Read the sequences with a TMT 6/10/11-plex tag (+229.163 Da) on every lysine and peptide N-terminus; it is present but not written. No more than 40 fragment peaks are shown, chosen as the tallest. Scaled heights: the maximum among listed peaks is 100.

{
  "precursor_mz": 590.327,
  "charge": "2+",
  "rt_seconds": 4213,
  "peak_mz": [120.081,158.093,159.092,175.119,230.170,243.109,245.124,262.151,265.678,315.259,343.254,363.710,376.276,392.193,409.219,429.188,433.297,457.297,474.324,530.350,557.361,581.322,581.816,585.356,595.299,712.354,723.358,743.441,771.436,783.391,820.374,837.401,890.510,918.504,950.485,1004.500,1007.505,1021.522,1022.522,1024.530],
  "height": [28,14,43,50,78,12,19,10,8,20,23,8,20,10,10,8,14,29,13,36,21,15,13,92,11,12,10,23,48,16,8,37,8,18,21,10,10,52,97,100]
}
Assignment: LNQWFSR (99%)
Modified residues: only the fixed ones
Formula: C52[13C]4H83N14[15N]O13
Theoretical neutral mass: 1178.6399 Da
Observed mass: 1178.639 Da
Stretches of unproven order: none
Peaks accounted for: y1+ (175.12), y2+ (262.15), y3+ (409.22), y4+ (595.30), y5+ (723.36), y6+ (837.40), b1+ (343.25), b2+ (457.30), b3+ (585.36), b4+ (771.44), b5+ (918.50), y1-NH3+ (158.09), y2-NH3+ (245.12), y3-NH3+ (392.19), y6-NH3+ (820.37), a1+ (315.26), a3+ (557.36), a4+ (743.44), a5+ (890.51), precursor-H2O++ (581.32), precursor-NH3++ (581.82), int NQ (243.11), int NQW (429.19), imm. F (120.08), imm. W (159.09), tag ion (230.17)

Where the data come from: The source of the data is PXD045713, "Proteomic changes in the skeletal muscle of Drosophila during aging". Sample source (organism): Drosophila melanogaster. Proteolysis: trypsin. Fragment spectra were generated by HCD and measured on Orbitrap Fusion.